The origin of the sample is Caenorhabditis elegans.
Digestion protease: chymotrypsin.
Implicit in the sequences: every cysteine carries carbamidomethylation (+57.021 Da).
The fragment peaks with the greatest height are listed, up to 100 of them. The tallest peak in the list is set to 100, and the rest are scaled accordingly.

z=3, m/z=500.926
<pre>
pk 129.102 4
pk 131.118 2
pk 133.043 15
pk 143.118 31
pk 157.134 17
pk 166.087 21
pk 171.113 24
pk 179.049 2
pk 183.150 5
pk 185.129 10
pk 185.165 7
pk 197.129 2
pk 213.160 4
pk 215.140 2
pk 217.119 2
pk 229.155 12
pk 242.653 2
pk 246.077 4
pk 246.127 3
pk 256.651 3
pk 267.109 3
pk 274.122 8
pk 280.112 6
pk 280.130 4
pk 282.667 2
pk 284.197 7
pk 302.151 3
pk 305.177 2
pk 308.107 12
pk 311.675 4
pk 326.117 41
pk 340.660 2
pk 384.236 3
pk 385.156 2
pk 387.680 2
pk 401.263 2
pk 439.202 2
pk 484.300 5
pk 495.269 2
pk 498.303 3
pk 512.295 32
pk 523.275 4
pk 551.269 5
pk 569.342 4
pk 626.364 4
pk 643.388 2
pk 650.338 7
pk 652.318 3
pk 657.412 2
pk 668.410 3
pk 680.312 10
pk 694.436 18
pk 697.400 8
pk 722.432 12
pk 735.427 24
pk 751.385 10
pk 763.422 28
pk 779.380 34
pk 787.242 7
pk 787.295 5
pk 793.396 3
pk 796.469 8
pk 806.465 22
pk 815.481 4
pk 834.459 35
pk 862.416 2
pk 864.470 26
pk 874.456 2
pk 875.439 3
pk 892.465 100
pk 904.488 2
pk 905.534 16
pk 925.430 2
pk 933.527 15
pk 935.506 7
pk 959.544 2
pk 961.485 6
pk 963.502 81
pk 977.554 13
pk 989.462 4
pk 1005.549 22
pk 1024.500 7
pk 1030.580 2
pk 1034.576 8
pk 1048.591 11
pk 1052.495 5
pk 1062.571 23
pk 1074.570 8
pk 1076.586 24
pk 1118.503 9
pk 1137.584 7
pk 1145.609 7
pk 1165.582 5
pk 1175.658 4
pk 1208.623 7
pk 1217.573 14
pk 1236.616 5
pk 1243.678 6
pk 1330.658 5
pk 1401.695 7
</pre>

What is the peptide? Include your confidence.
VAIVERQHEICF, 99%

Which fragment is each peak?
  166.09 y1
  326.12 y2
  439.20 y3
  989.46 y7
  1118.50 y8
  1217.57 y9
  1330.66 y10
  1401.70 y11
  171.11 b2
  284.20 b3
  668.41 b6
  796.47 b7
  933.53 b8
  1062.57 b9
  1175.66 b10
  308.11 y2-H2O
  523.28 b9-NH3^2
  143.12 a2
  905.53 a8
  1034.58 a9
  498.30 int IVER
  551.27 int ERQH
  133.04 C(cam) immonium